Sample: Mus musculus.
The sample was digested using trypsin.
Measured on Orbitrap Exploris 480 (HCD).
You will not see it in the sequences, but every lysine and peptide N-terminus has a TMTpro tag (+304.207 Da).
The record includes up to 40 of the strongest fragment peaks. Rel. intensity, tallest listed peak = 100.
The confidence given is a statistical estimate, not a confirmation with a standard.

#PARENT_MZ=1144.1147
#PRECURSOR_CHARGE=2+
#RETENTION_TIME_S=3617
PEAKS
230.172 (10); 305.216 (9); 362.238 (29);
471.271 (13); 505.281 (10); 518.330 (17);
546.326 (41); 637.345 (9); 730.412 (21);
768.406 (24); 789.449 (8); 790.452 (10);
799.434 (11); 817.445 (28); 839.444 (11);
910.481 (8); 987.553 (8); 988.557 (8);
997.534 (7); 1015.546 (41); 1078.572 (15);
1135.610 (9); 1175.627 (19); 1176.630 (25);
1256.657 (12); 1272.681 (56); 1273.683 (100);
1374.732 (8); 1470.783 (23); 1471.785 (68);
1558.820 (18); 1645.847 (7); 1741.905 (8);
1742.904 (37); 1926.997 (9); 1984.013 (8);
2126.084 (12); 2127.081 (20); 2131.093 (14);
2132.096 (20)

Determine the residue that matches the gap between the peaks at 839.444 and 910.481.
The gap comes to 71.037. The residue that fits is alanine (A), residue mass 71.037.

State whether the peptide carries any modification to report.
No, nothing to report.

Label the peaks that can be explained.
{"y4": 471.271, "y7": 768.406, "y8": 839.444, "y9": 910.481, "y11": 1078.572, "y12": 1175.627, "y13": 1272.681, "y15": 1470.783, "y18": 1741.905, "b1": 362.238, "b3": 546.326, "b5": 730.412, "b6": 817.445, "b8": 1015.546, "b6-18": 799.434, "b8-18": 997.534, "b18-18": 1926.997, "a3": 518.330, "a6": 789.449, "a8": 987.553, "p-17^2": 1135.610, "PPPAAA internal": 505.281, "intact tag": 305.216, "a8 M+1": 988.557, "y12 M+1": 1176.630}

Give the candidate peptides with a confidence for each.
GPSPSSPTPPPAAAPAEQAPR
How sure: almost certain

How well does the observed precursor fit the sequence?
The computed m/z is 1144.1037; the error is therefore +9.6 ppm.

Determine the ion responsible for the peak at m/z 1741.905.
You are looking at y18 at m/z 1741.905, which corresponds to the last 18 residues (PSSPTPPPAAAPAEQAPR), charge 1+.

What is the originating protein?
Glucocorticoid-induced transcript 1 protein (Glcci1, Q8K3I9), residues 94 to 114.

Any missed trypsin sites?
No, none.